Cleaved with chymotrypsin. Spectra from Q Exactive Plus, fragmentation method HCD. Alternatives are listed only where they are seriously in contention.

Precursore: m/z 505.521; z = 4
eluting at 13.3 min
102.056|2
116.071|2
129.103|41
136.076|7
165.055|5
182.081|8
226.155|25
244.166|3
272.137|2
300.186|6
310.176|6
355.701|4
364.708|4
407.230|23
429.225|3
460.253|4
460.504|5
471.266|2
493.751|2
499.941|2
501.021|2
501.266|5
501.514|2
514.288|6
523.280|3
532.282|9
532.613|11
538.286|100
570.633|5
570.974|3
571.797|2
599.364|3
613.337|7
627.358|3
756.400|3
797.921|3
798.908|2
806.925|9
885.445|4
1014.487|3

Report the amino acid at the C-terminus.
Tyrosine, written Y.

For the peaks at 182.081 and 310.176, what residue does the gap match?
The interval measures 128.095 and matches lysine (K), residue mass 128.095.

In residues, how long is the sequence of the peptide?
Peptide length = 17 residues.

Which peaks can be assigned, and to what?
y1 +Y: 182.081
y2 +K: 310.176
y3 +P: 407.230
b2 +RD: 272.137
b4 +KA: 471.266
b5 +K: 599.364
b5++: 300.186
b6++ +E: 364.708
b7++ +E: 429.225
b8++ +E: 493.751
b13+++: 499.941
b14++ +D: 806.925
b14+++: 538.286
b15+++ +P: 570.633
b16+++ +K: 613.337
b6-H2O++: 355.701
b14-H2O++: 797.921
prec-H2O++++: 501.021
prec-NH3++++: 501.266
internal PK: 226.155
immonium E: 102.056
immonium Y: 136.076
prec-NH3++++ isotope: 501.514

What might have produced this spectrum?
RDKAKEEELRKGGDPKY
Probability: 0.99

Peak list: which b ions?
b2, b4, b5, b6, b7, b8, b13, b14, b15 and b16.

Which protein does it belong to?
KH domain-containing, RNA-binding, signal transduction-associated protein 1 (KHDRBS1, Q07666), residues 204 to 220.

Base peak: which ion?
The peak at m/z 538.286 comes from b14+++, that is, the first 14 residues (RDKAKEEELRKGGD), charge 3+.

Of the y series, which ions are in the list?
y1, y2 and y3.